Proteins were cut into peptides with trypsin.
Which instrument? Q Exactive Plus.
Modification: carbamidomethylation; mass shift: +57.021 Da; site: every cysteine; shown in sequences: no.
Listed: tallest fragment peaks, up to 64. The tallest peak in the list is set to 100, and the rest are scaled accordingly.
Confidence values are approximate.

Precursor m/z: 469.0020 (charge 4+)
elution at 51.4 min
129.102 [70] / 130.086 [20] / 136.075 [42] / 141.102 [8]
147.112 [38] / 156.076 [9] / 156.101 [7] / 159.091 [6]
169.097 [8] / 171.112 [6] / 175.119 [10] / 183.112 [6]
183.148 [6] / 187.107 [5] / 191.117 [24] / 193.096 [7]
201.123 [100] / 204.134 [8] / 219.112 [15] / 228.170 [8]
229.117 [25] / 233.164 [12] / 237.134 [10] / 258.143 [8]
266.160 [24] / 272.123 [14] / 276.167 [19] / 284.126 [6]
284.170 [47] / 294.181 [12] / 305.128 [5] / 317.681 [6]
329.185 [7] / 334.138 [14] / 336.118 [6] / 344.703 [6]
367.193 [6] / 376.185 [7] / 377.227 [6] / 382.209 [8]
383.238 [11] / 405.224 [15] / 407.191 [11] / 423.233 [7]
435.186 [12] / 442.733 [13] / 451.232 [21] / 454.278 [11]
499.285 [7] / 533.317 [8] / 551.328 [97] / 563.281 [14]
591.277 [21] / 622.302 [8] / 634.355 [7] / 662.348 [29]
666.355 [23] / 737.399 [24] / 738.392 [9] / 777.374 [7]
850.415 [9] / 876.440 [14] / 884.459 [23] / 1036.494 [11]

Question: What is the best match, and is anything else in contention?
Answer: VKVGDYVDIFADPAVHK
Assignment confidence: 0.99
Also possible: none

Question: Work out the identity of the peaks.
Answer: y1-H2O = 129.102; y1-NH3 = 130.086; immonium Y = 136.075; int. PA-CO = 141.102; y1 = 147.112; int. PA = 169.097; int. AV = 171.112; int. FA-CO = 191.117; int. DI-CO = 201.123; int. FA = 219.112; b2 = 228.170; int. DI = 229.117; int. VH = 237.134; y2-H2O = 266.160; int. VGD = 272.123; y5 2+ = 276.167; y2 = 284.170; int. FAD = 334.138; int. GDY = 336.118; int. DIF = 376.185; y3 = 383.238; int. PAVH = 405.224; int. VGDY = 435.186; y8 2+ = 442.733; y4 = 454.278; b5 = 499.285; y5 = 551.328; a6 = 634.355; b6 = 662.348; y6 = 666.355; b8 = 876.440; y8 = 884.459